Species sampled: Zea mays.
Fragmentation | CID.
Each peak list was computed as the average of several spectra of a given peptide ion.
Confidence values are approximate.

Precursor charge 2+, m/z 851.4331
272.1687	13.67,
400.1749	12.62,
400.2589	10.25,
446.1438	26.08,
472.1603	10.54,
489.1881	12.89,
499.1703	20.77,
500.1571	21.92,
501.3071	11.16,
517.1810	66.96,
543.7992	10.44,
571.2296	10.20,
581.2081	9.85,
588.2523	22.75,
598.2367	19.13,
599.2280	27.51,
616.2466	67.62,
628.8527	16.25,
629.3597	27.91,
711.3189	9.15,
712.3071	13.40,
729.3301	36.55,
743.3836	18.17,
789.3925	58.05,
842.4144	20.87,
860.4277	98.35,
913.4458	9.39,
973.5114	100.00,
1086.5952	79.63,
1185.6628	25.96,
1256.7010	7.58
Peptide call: SENDAVILAC[Carbamidomethyl]GATKPR, 99%
Mods: carbamidomethylation on C10
Share of listed intensity explained: 97%
Backbone bonds with an ion: 11 of 15
Peak identities: 973.5114 y9; 860.4277 y8; 1086.5952 y10; 616.2466 b6; 517.1810 b5; 789.3925 y7; 729.3301 b7; 629.3597 y6; 599.2280 b6-NH3; 446.1438 b4; 1185.6628 y11; 588.2523 a6; 500.1571 b5-NH3; 842.4144 b8; 499.1703 b5-H2O; 598.2367 b6-H2O; 743.3836 y14++; 628.8527 y12++; 272.1687 y2; 712.3071 b7-NH3; 489.1881 a5; 400.1749 NDAV internal; 501.3071 y4; 543.7992 y10++; 400.2589 y3; 913.4458 b9; 711.3189 b7-H2O; 1256.7010 y12